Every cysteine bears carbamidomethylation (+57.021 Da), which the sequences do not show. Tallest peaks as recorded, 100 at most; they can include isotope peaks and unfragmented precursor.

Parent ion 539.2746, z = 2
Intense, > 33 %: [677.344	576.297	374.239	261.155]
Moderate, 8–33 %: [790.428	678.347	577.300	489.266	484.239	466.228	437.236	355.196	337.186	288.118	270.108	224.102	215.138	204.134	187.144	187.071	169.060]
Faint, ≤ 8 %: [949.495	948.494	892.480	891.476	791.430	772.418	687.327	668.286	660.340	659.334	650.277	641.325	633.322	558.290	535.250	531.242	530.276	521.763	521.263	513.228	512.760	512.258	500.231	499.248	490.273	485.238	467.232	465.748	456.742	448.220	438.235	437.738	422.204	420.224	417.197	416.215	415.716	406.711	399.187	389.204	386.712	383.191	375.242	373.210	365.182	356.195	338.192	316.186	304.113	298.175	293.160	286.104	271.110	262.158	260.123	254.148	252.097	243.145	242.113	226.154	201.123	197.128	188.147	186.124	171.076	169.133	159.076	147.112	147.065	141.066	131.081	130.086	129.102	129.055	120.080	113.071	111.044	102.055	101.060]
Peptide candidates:
* EGTLTSDIGGK (confidence 99%)
Chemical formula: C44H76N12O19
Monoisotopic mass: 1076.5350 Da
Intensity explained: 75%
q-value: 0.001
Precursor neutral mass: 1076.535 Da
Residues whose order the peaks leave open: none
Marked peaks:
102.055	a1
129.102	y1-H2O
130.086	y1-NH3
147.112	y1
159.076	a2
169.060	b2-H2O
186.124	y2-H2O
187.071	b2
187.144	TL-CO internal
188.147	TL-CO internal isotope
197.128	TL-H2O internal
204.134	y2
215.138	TL internal
243.145	y3-H2O
260.123	a3
261.155	y3
262.158	y3 isotope
270.108	b3-H2O
271.110	b3-H2O isotope
286.104	TSD-H2O internal
288.118	b3
298.175	TLT-H2O internal
304.113	TSD internal
316.186	TLT internal
373.210	GTLT internal
374.239	y4
375.242	y4 isotope
383.191	b4-H2O
386.712	y8-H2O²⁺
417.197	LTSD internal
437.236	y9-H2O²⁺
437.738	y9-H2O²⁺ isotope
438.235	y9-H2O²⁺ 2nd isotope
465.748	y10-H2O²⁺
484.239	b5-H2O
485.238	b5-H2O isotope
489.266	y5
490.273	y5 isotope
558.290	y6-H2O
576.297	y6
577.300	y6 isotope
659.334	y7-H2O
660.340	y7-H2O isotope
677.344	y7
678.347	y7 isotope
772.418	y8-H2O
790.428	y8
791.430	y8 isotope
891.476	y9
892.480	y9 isotope
948.494	y10
949.495	y10 isotope

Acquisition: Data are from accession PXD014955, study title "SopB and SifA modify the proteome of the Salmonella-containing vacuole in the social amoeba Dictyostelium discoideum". Organisms in this study: Dictyostelium discoideum and Salmonella enterica subsp. enterica serovar Typhimurium str. 14028S. Sample details: fraction: gel slice 7. Protease used: trypsin. Tandem mass spectra were obtained on Q Exactive by means of HCD fragmentation.